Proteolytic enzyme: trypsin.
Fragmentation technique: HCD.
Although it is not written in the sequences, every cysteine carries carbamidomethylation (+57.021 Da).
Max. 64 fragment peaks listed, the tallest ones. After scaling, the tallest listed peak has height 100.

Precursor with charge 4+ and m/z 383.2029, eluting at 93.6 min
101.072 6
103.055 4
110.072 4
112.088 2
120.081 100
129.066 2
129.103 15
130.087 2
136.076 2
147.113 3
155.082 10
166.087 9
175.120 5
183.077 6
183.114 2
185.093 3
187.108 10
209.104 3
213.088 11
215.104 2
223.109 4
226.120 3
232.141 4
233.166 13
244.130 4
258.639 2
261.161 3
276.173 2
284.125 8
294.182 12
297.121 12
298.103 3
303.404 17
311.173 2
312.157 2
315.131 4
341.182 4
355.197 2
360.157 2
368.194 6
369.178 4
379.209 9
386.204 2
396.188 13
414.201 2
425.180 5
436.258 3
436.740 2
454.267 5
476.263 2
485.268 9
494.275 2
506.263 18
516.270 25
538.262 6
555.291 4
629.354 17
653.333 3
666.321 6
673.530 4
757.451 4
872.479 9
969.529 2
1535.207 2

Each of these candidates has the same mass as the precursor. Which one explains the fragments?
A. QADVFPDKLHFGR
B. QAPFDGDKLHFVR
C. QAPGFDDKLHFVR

The answer is QADVFPDKLHFGR, option A. Matching b and y ions: 13 for A, 1 for B and 1 for C.

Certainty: 0.99
Marked peaks:
120.081 F immonium
516.270 y4
629.354 y5
396.188 b4-H2O
297.121 b3-H2O
213.088 internal PD
187.108 internal DV-CO
379.209 y3
485.268 y8 2+
872.479 y7
101.072 a1
183.077 b2-NH3
454.267 internal PDKL
175.120 y1
110.072 H immonium
757.451 y6
341.182 internal PDK
244.130 internal DK
315.131 b3
232.141 y2
298.103 b3-NH3
185.093 internal PD-CO
414.201 b4
215.104 internal DV
436.740 y7 2+
969.529 y8
360.157 internal FPD
386.204 a4
258.639 y4 2+
494.275 internal DKLH
476.263 y8-H2O 2+
112.088 R-NH3 immonium